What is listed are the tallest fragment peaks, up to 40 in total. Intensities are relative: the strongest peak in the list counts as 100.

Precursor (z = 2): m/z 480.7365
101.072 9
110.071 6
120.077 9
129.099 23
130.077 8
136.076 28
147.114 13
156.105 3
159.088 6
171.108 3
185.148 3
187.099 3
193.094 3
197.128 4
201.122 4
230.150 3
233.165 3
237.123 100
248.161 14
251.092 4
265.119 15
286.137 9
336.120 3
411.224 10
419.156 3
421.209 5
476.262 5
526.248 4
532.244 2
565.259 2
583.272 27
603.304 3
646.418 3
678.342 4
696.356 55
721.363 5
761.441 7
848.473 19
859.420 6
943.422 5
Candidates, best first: {"TYLGDYTK": "very high"}
Molecular formula: C44H65N9O15
Error: -1.6 ppm
Bonds covered: 7 of 7
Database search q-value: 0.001
Neutral mass: 959.458 Da
Peptide ends: one end was not made by the enzyme
Residues whose order the peaks leave open: none
Assignments:
m/z 136.076: imm. Y
m/z 147.114: y1
m/z 230.150: y2-H2O
m/z 237.123: a2
m/z 248.161: y2
m/z 265.119: b2
m/z 286.137: internal-LGD
m/z 336.120: internal-GDY
m/z 411.224: y3
m/z 421.209: y7-H2O^2+
m/z 526.248: y4
m/z 532.244: b5-H2O
m/z 565.259: y5-H2O
m/z 583.272: y5
m/z 678.342: y6-H2O
m/z 696.356: y6
m/z 859.420: y7

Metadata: The sample was digested using trypsin.